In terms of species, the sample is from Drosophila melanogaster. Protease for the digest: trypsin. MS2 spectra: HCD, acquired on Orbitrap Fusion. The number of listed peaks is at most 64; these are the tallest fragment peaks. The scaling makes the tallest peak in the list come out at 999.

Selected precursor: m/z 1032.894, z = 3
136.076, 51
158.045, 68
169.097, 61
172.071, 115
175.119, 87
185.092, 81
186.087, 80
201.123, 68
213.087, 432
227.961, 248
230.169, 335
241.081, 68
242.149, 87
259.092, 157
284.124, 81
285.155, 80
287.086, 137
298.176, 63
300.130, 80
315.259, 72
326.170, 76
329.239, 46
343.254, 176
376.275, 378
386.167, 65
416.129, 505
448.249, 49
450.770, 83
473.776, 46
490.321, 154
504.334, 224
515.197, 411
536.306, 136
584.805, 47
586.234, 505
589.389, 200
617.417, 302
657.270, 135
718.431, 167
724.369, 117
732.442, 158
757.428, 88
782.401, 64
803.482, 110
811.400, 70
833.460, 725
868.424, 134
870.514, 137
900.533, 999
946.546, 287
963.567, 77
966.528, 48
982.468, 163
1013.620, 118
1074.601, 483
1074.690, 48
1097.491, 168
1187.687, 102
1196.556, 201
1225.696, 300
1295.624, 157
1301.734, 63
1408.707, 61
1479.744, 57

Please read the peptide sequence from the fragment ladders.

For precursor m/z 1032.894 and charge 3+: neutral mass 3095.660 Da.

For the y series, read from the C-terminus and start from water plus a proton (19.018):
y1 376.275: +357.257 = K(+229.16)
y2 504.334: +128.059 = Q
y3 617.417: +113.083 = L/I
y4 732.442: +115.025 = D
y5 803.482: +71.040 = A
y6 900.533: +97.051 = P
y7 1013.620: +113.087 = L/I
y9 1225.696: +212.076 = a gap that fits D + P (order open)
Delta (MH+ - last y): 1870.97 = an unassigned stretch

The b-ion series, read from the N-terminus, with a start of 1.007 (one proton):
b1 343.254: +342.247 = L/I with the terminal +229.16
b2 490.321: +147.067 = F
b3 589.389: +99.068 = V
b4 718.431: +129.042 = E
b5 833.460: +115.029 = D
b6 946.546: +113.086 = L/I
b7 1074.601: +128.055 = Q
b8 1187.687: +113.086 = L/I
b9 1301.734: +114.047 = N

b 1301.734 plus y 1225.696 differs from the neutral mass plus two protons by 570.24 = an unassigned stretch

From these steps alone: (tmt)-LFVEDLQLN{570.24}{212.076}LPADLQK(tmt). I and L are not distinguished.

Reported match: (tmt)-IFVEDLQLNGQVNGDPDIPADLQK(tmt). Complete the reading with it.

- GQVNGD: calculated 570.240, observed 570.24
- PD: calculated 212.080, observed 212.076
Peptide mass: 3095.654 Da (calculated).

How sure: near certain
Ions assigned:
169.097 internal PA
172.071 internal NG
185.092 internal DP-CO
186.087 internal GQ
213.087 internal DP
230.169 whole tag
242.149 internal LQ
284.124 internal PAD
285.155 internal LNG
300.130 internal NGQ
315.259 a1
326.170 internal PDI
343.254 b1
376.275 y1
386.167 internal VNGD
450.770 y6²⁺
490.321 b2
504.334 y2
589.389 b3
617.417 y3
718.431 b4
732.442 y4
803.482 y5
833.460 b5
900.533 y6
946.546 b6
1013.620 y7
1074.601 b7
1187.687 b8
1225.696 y9
1301.734 b9